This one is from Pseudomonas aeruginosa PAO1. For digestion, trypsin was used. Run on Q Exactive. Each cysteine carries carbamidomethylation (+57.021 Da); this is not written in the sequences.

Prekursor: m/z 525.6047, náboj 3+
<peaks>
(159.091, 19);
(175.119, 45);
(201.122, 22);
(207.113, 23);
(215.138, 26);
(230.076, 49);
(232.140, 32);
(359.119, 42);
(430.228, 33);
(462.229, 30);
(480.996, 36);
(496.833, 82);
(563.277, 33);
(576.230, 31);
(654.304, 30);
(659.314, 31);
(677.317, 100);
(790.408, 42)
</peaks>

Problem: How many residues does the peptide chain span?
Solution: It contains 14 residues.

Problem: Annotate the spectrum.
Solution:
- 175.119: y1
- 232.140: y2
- 462.229: y4
- 563.277: y5
- 677.317: y6
- 790.408: y7
- 230.076: b2
- 359.119: b3
- 659.314: y6-H2O
- 654.304: b6-H2O
- 201.122: internal-VT
- 215.138: internal-TL
- 430.228: internal-INTT

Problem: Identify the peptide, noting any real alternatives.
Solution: NDEVTLIINTTEGR
Confidence in the match: confident, 99%
Not ruled out: nothing close

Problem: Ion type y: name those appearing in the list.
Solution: y1, y2, y4, y5, y6 and y7.

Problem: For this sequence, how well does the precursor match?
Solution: Computed m/z 525.6055, giving -1.6 ppm error.

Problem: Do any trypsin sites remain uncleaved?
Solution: None.